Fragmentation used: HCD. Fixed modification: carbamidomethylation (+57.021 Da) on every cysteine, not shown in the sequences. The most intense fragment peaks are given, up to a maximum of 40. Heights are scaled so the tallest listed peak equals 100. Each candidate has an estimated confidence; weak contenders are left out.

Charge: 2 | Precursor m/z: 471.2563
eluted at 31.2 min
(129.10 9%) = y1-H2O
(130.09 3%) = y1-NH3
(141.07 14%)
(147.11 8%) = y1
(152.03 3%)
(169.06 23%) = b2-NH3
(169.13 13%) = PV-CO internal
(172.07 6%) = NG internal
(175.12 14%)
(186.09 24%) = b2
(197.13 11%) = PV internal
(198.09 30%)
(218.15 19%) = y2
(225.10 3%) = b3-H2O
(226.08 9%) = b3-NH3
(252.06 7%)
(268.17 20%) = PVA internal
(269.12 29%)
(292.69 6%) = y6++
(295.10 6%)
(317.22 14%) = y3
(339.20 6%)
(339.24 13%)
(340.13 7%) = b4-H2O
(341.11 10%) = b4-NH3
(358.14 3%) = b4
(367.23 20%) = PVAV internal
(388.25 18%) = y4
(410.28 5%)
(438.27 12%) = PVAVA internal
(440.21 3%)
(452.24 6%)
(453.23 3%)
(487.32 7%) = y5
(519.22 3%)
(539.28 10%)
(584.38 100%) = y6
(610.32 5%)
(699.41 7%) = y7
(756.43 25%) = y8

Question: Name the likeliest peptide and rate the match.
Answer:
1. ANGDPVAVAK [0.99]

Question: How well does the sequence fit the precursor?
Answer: +0.3 ppm, based on a calculated m/z of 471.2562.

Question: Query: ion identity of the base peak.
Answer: m/z 584.38, ion y6, the last 6 residues (PVAVAK), charge 1+.

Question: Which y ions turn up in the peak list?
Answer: y1, y2, y3, y4, y5, y6, y7 and y8.

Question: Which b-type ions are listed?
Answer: b2 and b4.